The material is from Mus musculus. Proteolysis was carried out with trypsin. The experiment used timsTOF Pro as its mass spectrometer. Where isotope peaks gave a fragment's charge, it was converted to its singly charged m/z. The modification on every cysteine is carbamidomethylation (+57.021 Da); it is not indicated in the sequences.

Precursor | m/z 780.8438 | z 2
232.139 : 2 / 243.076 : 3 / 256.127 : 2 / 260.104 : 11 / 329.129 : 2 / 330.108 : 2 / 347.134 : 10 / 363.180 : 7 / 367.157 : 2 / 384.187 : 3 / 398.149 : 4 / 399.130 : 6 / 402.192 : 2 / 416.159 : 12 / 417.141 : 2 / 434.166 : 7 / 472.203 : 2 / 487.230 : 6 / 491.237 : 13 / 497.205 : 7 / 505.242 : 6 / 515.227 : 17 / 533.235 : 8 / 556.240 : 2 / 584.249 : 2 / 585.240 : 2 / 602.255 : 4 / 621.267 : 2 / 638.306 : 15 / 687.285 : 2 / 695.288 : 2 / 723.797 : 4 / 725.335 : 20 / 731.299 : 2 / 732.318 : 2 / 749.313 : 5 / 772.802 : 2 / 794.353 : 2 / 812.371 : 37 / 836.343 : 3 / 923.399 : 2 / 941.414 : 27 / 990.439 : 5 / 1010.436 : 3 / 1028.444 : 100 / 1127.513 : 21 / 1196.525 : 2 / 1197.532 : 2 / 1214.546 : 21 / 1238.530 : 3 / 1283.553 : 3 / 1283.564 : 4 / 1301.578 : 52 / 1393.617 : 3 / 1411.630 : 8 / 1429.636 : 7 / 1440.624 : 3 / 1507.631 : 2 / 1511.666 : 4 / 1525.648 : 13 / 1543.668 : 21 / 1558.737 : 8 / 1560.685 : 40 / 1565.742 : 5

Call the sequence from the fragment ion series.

The neutral mass of the precursor (m/z 780.8438, 2+) is 1559.673 Da.

For the y series, read from the C-terminus and start from water plus a proton (19.018):
y2 232.139: +213.121 = possibly G + R, or N + V
y3 363.180: +131.041 = M
y4 491.237: +128.057 = Q
y5 638.306: +147.069 = F
y6 725.335: +87.029 = S
y7 812.371: +87.036 = S
y8 941.414: +129.043 = E
y9 1028.444: +87.030 = S
y10 1127.513: +99.069 = V
y11 1214.546: +87.033 = S
y12 1301.578: +87.032 = S
y13 1429.636: +128.058 = Q
From the last y ion to the whole peptide (MH+): 131.04 = M

The b series goes from the N-terminus, and its starting value is a proton (1.007):
b2 260.104: +259.097 = possibly C(+57.02) + V, or M + Q
b3 347.134: +87.030 = S
b4 434.166: +87.032 = S
b5 533.235: +99.069 = V
b7 749.313: +216.078 = possibly D + T, or E + S
b8 836.343: +87.030 = S

Result: MQSSVSESSFQM{213.121}, incomplete where a mass is shown.

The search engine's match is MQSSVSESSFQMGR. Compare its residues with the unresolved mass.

GR accounts for the 213.121 gap (calc. 213.123).
Total: 1559.671 Da calculated, 1559.673 Da from the precursor.

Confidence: very strong, 99%
Labelled peaks: 232.139 y2, 363.180 y3, 491.237 y4, 638.306 y5, 725.335 y6, 812.371 y7, 941.414 y8, 1028.444 y9, 1127.513 y10, 1214.546 y11, 1301.578 y12, 1429.636 y13, 260.104 b2, 347.134 b3, 434.166 b4, 533.235 b5, 749.313 b7, 836.343 b8, 794.353 y7-18, 923.399 y8-18, 1010.436 y9-18, 1196.525 y11-18, 1283.564 y12-18, 1411.630 y13-18, 243.076 b2-17, 329.129 b3-18, 330.108 b3-17, 416.159 b4-18, 417.141 b4-17, 515.227 b5-18, 602.255 b6-18, 731.299 b7-18, 505.242 a5, 1197.532 y11-18 13C